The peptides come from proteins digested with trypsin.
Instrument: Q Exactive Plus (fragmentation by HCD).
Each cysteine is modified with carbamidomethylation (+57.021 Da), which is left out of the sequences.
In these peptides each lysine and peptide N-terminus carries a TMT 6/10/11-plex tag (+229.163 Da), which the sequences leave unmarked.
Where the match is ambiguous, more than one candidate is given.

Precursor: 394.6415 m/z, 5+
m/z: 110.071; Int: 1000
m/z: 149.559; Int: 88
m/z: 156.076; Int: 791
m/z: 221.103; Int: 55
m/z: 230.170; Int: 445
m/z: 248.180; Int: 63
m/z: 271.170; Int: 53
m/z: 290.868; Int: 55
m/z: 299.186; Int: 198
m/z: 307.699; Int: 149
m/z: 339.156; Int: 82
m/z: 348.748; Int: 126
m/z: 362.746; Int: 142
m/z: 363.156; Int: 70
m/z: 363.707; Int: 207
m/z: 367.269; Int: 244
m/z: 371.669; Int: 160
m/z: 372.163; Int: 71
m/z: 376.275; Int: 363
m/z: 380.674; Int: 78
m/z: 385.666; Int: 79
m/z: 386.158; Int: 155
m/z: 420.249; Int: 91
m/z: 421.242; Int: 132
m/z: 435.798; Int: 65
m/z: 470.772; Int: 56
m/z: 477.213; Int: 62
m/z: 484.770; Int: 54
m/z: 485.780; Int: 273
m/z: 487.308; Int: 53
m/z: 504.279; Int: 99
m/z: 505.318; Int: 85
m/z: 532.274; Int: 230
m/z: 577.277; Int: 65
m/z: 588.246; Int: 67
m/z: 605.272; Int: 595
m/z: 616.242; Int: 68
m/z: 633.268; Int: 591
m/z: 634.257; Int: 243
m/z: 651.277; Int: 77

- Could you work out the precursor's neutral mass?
  A neutral mass of 1968.171 Da follows from (m/z − 1.00728) × 5.

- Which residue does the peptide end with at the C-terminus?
  K, lysine.

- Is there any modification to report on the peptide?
  Negative.

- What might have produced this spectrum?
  {"KHMDEHKK": 0.99}

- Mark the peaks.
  {"110.071": "H immonium", "230.170": "tag ion", "376.275": "y1", "485.780": "b4²⁺", "367.269": "y2²⁺", "362.746": "b2²⁺", "435.798": "y3²⁺", "290.868": "y3³⁺"}

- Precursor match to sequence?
  The mass error is -2.0 ppm, as the calculated m/z is 394.6423.